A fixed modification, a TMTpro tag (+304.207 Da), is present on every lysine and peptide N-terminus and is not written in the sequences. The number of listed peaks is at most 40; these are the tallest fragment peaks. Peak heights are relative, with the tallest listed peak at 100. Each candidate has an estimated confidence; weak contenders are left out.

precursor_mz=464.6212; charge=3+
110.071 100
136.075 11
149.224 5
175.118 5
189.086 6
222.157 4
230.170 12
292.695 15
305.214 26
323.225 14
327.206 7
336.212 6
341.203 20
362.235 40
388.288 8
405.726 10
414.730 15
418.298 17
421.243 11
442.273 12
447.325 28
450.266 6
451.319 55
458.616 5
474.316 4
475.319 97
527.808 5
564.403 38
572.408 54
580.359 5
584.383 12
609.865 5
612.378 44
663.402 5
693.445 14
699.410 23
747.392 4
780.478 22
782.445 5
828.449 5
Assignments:
- 451.32: y1 +K
- 564.40: y2 +L
- 693.45: y3 +E
- 780.48: y4 +S
- 362.24: b1 +G
- 475.32: b2 +L
- 612.38: b3 +H
- 699.41: b4 +S
- 828.45: b5 +E
- 414.73: b5++
- 450.27: y5-H2O++
- 341.20: b4-H2O++
- 405.73: b5-H2O++
- 447.33: a2
- 584.38: a3
- 458.62: precursor-H2O+++
- 110.07: immonium H
- 305.21: intact tag
Proposed peptide: GLHSELK, probability 99%
PTMs: only the fixed ones; Monoisotopic mass: 1390.8429 Da; Precursor error: -0.8 ppm; Intensity explained: 72%; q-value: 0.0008; Precursor neutral mass: 1390.842 Da

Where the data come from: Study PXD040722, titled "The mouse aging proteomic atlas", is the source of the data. The biological material was derived from Mus musculus. The sample: strain: C57BL/6J; genotype: wild type; mixed in run: ages 6, 15, 24 and 30 months. The protease used was trypsin. Data were collected on Orbitrap Fusion Lumos.